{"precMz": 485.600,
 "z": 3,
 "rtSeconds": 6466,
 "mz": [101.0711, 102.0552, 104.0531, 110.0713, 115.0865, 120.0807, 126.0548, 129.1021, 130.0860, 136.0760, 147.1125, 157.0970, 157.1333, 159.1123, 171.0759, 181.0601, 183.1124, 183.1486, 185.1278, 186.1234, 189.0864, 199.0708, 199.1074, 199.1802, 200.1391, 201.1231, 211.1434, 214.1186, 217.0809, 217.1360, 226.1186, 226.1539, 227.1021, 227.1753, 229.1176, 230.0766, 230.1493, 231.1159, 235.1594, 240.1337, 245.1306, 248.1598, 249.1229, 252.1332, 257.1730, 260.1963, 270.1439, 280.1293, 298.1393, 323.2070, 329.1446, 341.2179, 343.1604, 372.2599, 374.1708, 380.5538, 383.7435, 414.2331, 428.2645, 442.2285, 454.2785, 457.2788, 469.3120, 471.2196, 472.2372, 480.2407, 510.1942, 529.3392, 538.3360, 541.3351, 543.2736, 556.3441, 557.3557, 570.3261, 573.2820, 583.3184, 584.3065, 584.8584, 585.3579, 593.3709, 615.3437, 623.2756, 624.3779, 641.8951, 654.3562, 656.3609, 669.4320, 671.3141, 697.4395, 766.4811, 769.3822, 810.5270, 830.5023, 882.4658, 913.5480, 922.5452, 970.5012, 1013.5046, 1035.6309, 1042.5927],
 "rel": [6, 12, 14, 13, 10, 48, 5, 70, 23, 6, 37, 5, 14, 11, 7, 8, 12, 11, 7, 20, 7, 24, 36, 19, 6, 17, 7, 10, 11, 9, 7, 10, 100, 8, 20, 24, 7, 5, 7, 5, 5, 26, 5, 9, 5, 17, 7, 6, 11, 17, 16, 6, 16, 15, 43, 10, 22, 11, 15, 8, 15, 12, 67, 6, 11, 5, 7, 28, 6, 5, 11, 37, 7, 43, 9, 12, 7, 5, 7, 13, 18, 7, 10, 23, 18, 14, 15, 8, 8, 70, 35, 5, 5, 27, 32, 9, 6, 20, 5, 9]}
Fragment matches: 147.1125: y_1 +K, 372.2599: y_3 +PK, 469.3120: y_4 +P, 235.1594: y_4^2+, 556.3441: y_5 +S, 669.4320: y_6 +L, 766.4811: y_7 +P, 383.7435: y_7^2+, 913.5480: y_8 +F, 457.2788: y_8^2+, 1042.5927: y_9 +E, 570.3261: y_10^2+ +P, 380.5538: y_10^3+, 217.0809: b_2 +ES, 129.1021: y_1-H2O, 130.0860: y_1-NH3, 538.3360: y_5-H2O, 199.0708: b_2-H2O, 298.1393: b_3-H2O, 102.0552: a_1, 189.0864: a_2, 323.2070: internal PPK, 374.1708: internal PEF, 471.2196: internal PEFP, 584.3065: internal PEFPL, 120.0807: imm. F
Match: ESVPEFPLSPPKK, 99%
Modified residues: none
Molecular formula: C68H107N15O20
Matched intensity: 41%
Backbone bonds with an ion: 10 of 12
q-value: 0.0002
From protein: Stathmin (STMN1, P16949)
Protein positions: 30-42
Likely co-fragmented peptide: LDNVMLDAEGHIK, charge 3, m/z 485.58; its peaks: 229.1176: b_2, 260.1963: y_2, 343.1604: b_3, 442.2285: b_4, 454.2785: y_4, 583.3184: y_5, 654.3562: y_6, 769.3822: y_7, 882.4658: y_8, 1013.5046: y_9

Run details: This sample is of Homo sapiens origin. Digestion: trypsin. Fragmentation by HCD.